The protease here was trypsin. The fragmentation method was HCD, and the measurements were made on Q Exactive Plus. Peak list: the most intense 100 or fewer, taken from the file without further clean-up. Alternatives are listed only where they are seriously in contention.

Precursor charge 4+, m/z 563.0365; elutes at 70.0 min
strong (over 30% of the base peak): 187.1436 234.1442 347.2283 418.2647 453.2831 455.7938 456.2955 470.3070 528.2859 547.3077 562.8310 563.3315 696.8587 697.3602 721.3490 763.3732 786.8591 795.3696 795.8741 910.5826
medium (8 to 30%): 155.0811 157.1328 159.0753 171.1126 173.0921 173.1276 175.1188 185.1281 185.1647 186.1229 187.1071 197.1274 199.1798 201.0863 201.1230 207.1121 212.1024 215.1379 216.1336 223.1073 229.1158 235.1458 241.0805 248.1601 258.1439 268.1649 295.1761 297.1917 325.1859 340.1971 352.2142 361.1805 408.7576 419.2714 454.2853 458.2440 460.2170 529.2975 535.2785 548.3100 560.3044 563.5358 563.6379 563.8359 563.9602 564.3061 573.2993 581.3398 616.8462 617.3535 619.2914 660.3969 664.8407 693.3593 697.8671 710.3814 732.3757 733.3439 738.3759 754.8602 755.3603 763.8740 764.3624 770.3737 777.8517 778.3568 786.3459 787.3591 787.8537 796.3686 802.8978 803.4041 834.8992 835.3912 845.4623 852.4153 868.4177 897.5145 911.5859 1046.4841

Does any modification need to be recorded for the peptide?
Yes. What should be reported: deamidation on Q7, oxidation on M8 and carbamidomethylation on C9.

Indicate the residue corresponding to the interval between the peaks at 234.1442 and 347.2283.
The gap is 113.0841, which matches leucine or isoleucine (L/I), residue mass 113.0841.

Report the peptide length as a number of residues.
Number of residues: 20.

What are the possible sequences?
1. KGPGLQQ(deam)M(ox)C(cam)LRTSDIEALSK (98%)

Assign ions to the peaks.
234.14 y2, 347.23 y3, 418.26 y4, 547.31 y5, 660.40 y6, 560.30 y10++, 616.85 y11++, 696.86 y12++, 770.37 y13++, 834.90 y14++, 186.12 b2, 340.20 b4, 453.28 b5, 581.34 b6, 710.38 b7, 795.37 b14++, 216.13 y2-H2O, 201.12 y4-NH3++, 529.30 y5-H2O, 738.38 y13-CH4SO++, 802.90 y14-CH4SO++, 693.36 b7-NH3, 786.86 b14-NH3++, 212.10 int GPG, 268.16 int PGL, 325.19 int GPGL, 460.22 int RTSD, 235.15 y2 13C, 419.27 y4 13C, 454.29 b5 13C, 548.31 y5 13C, 617.35 y11++ 13C, 697.36 y12++ 13C, 697.87 y12++ 13C2, 787.36 b14-NH3++ 13C, 787.85 b14-NH3++ 13C2, 795.87 b14++ 13C, 796.37 b14++ 13C2, 803.40 y14-CH4SO++ 13C

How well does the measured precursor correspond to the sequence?
With a calculated m/z of 563.0371, the error comes to -1.0 ppm.

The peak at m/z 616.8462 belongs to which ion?
The peak at m/z 616.8462 is the ion y11++, which here means the last 11 residues (LRTSDIEALSK), charge 2+.